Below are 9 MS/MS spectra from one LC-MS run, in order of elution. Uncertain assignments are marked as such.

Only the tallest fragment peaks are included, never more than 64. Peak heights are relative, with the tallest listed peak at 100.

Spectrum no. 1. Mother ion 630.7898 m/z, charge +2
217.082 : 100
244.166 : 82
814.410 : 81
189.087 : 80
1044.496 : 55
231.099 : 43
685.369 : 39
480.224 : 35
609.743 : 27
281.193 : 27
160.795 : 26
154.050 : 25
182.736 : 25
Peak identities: 244.166: y2 +PK, 685.369: y7, 814.410: y8 +E, 1044.496: y10 +TE, 217.082: b2 +SE, 189.087: a2, 231.099: internal ET
Peptide: SETEEANNAAPK 90%
Modifications: none; Formula: C50H81N15O23; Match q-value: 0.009

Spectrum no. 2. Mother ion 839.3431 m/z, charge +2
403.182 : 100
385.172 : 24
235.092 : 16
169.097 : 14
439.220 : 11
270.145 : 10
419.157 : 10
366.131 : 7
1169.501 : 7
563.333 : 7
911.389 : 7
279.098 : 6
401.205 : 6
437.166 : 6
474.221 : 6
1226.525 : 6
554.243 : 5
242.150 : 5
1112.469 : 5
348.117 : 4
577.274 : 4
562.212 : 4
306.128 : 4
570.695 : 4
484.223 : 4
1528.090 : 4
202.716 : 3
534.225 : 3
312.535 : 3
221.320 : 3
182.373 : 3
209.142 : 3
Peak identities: nothing assigned
Peptide: not identified

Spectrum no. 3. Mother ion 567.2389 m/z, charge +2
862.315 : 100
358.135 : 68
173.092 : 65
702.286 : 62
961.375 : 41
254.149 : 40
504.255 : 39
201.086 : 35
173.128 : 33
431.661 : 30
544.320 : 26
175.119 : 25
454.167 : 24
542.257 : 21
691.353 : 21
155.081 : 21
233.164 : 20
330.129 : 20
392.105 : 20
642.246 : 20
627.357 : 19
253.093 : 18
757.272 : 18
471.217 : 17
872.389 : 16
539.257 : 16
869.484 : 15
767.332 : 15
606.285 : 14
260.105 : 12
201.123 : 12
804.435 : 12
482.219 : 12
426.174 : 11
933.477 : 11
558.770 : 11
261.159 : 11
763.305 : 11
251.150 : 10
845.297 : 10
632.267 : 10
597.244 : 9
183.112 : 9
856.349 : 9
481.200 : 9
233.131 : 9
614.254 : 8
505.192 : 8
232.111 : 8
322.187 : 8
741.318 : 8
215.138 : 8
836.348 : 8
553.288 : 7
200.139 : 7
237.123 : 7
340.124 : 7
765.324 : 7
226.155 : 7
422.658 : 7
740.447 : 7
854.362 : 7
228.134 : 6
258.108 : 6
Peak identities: nothing assigned
Peptide: unassigned
Seems to contain ions of: AEEIM(ox)GQAIR (2+, m/z 567.29): 175.119: y1, 201.086: b2, 330.129: b3, 544.320: y5, 691.353: y6, 804.435: y7, 933.477: y8

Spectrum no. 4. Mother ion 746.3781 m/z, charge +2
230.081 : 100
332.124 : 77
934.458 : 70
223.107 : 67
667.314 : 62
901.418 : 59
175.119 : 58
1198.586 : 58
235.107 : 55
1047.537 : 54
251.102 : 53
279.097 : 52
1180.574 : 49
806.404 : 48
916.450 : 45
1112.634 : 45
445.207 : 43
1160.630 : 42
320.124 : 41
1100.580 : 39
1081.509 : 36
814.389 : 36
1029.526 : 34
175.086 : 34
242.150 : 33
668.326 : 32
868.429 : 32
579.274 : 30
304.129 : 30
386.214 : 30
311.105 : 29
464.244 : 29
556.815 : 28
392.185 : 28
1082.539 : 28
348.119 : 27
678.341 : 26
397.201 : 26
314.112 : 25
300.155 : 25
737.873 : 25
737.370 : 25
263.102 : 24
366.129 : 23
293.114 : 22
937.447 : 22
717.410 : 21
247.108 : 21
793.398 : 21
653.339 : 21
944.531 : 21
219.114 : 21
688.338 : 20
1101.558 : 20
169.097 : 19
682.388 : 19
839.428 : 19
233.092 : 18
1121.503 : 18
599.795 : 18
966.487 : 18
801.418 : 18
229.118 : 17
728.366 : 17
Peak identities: 175.119: y1 +R, 688.338: y7, 801.418: y8 +I, 916.450: y9 +D, 1029.526: y10 +L, 1100.580: y11 +A, 279.097: b2 +YD, 392.185: b3 +I, 1082.539: y11-H2O, 445.207: b4-H2O, 901.418: b8-NH3, 251.102: a2, 737.370: prec-H2O^2, 737.873: prec-NH3^2, 300.155: internal DIA
Peptide: YDIALDINTGGPSR 90%
Modifications: none; Formula: C64H102N18O23; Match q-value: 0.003

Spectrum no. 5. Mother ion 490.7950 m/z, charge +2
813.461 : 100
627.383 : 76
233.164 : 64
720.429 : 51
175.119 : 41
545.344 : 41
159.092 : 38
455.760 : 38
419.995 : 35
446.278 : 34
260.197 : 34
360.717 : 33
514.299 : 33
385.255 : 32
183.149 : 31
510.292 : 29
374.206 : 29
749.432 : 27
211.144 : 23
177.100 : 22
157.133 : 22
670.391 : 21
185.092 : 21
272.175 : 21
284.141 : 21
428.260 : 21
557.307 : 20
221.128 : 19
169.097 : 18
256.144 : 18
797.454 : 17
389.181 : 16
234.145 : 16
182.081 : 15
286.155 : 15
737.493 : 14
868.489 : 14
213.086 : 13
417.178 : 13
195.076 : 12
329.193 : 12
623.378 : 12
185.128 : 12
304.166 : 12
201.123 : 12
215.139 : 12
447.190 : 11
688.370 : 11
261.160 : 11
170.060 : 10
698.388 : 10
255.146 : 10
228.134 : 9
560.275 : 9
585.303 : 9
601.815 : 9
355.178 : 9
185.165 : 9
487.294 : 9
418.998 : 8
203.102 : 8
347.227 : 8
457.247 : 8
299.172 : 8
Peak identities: 234.145: y2 +SK, 347.227: y3 +L, 510.292: y4 +Y, 623.378: y5 +I, 720.429: y6 +P, 360.717: y6^2, 261.160: b2 +FL, 233.164: a2
Peptide: FLPIYLSK 85%
Modifications: none; Formula: C50H77N9O11; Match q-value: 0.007
Another precursor seems to contribute: APWLEPLR (2+, m/z 491.28): 169.097: b2, 175.119: y1, 355.178: b3, 385.255: y3, 514.299: y4, 627.383: y5, 813.461: y6

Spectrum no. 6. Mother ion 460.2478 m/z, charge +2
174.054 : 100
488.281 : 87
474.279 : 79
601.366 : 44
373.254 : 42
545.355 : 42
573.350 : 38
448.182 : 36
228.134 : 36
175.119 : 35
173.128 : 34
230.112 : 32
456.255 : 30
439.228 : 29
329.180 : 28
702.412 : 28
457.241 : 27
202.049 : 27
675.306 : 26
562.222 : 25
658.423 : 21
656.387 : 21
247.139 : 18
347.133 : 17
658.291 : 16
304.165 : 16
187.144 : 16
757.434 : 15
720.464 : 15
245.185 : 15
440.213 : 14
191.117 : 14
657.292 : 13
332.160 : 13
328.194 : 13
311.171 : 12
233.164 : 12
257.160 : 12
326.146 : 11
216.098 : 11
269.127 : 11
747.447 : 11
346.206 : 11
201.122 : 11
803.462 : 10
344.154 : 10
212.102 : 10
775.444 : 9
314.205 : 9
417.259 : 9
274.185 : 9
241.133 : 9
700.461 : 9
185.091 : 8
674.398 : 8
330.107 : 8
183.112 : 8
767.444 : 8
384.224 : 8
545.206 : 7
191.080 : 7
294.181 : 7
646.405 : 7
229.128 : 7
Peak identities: nothing assigned
Peptide: unknown
Seems to contain ions of: RLFGVTTLDVVR (3+, m/z 459.27): 175.119: y1, 274.185: y2, 373.254: y3, 417.259: b3, 474.279: b4, 488.281: y4, 573.350: b5, 601.366: y5, 674.398: b6, 702.412: y6, 775.444: b7, 803.462: y7

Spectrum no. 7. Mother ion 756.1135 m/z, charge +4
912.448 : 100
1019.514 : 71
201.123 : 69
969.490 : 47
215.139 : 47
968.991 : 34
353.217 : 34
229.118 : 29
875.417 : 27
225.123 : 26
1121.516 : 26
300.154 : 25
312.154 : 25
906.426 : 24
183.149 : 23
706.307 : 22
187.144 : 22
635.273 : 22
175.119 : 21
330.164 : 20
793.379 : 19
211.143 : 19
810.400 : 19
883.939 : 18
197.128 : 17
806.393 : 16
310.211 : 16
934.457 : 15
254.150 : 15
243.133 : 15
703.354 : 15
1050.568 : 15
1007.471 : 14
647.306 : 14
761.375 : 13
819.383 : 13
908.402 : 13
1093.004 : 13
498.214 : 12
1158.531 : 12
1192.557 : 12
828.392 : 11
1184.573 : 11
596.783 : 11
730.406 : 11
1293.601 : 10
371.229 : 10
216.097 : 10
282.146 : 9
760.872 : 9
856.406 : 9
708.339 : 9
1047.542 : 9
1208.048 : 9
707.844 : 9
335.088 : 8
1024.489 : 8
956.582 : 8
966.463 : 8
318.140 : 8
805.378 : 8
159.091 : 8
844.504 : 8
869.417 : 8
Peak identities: nothing assigned
Peptide: no reliable match
Seems to contain ions of: ELGVPIVMHDYLTGGFTANTSLAHYC(cam)R (4+, m/z 756.37): 175.119: y1, 243.133: b2, 300.154: b3, 498.214: y3, 635.273: y4, 706.307: y5, 906.426: y7, 1007.471: y8, 1121.516: y9, 1192.557: y10, 1293.601: y11

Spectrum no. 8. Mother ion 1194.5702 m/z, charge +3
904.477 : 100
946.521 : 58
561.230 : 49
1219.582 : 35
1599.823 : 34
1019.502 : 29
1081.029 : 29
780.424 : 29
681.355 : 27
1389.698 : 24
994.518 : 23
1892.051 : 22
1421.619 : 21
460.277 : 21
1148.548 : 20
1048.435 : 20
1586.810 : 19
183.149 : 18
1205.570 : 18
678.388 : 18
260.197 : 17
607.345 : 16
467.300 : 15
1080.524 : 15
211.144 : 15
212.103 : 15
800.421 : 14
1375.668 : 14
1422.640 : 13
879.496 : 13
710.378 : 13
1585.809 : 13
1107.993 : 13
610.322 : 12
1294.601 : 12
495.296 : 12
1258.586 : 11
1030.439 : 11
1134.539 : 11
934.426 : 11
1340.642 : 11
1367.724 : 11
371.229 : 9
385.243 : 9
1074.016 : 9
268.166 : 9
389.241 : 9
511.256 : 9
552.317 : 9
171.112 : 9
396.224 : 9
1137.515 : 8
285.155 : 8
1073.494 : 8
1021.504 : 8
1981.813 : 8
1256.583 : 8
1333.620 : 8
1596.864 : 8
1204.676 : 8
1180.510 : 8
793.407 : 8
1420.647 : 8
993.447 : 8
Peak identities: nothing assigned
Peptide: unidentified

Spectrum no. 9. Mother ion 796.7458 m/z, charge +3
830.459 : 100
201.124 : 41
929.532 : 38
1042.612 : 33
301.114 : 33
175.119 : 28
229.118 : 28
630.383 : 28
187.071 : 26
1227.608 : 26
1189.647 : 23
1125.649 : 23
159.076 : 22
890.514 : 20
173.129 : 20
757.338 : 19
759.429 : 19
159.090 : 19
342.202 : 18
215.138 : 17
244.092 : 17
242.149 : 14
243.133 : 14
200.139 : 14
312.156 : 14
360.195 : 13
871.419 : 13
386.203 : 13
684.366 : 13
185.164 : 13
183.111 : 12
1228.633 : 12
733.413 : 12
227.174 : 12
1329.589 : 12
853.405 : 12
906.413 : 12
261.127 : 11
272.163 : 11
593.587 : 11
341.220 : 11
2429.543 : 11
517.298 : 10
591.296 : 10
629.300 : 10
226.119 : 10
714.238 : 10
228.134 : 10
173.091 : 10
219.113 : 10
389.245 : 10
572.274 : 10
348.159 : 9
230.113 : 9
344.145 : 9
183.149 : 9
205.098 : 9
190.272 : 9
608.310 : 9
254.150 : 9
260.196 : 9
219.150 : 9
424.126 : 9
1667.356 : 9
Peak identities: 260.196: y2 +LK, 389.245: y3 +E, 517.298: y4 +Q, 630.383: y5 +L, 759.429: y6 +E, 830.459: y7 +A, 929.532: y8 +V, 1042.612: y9 +L, 1189.647: y10 +M(ox), 187.071: b2 +GE, 301.114: b3 +N, 757.338: b7, 1125.649: y10-CH4SO, 853.405: b8-NH3, 1329.589: b12-NH3, 159.076: a2, 342.202: internal DLL, 344.145: internal IDD, 348.159: internal TVM(ox), 360.195: internal VM(ox)L
Peptide: GENIDDLLETVM(ox)LVAELQELK 99%
Modifications: oxidation on M12; Formula: C103H174N24O38S; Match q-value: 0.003

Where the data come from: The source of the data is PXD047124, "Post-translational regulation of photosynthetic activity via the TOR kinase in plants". Biological source: Nicotiana benthamiana. Agroinfiltrated leaves; biotin-labelled proteins enriched on streptavidin beads, or GFP-fusions immunoprecipitated with anti-GFP nanobody beads; on-bead or S-trap trypsin digestion; C18 nanoLC, Q Exactive Plus positive mode, top-10 DDA. Sample conditions: material: leaf; treatment: biotin labelling; time: 2 h; extract: streptavidin enrichment of biotinylated proteins. The digest was prepared with trypsin. Fragmentation: HCD.